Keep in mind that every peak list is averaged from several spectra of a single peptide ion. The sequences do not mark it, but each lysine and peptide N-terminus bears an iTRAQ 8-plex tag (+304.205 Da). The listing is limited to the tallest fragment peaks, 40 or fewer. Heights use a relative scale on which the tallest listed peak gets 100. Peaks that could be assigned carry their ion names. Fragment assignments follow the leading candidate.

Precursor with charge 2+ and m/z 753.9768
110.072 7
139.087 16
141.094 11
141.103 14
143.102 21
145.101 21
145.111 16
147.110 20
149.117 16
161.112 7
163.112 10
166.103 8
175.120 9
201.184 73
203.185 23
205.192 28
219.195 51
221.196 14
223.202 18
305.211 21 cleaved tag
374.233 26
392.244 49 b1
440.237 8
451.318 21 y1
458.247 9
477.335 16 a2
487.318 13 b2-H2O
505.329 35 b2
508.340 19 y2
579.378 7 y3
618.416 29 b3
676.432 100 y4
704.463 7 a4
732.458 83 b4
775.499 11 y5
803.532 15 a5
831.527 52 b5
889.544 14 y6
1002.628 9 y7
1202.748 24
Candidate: SLLNVPAGK (very high)
Modifications: only the fixed ones
Chemical formula: C54[13C]14H119N17[15N]2O18
Calculated mass: 1505.9391 Da
Matched intensity: 53%
Species: Escherichia coli

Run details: Taxon: Escherichia coli. Fragmentation was done with HCD.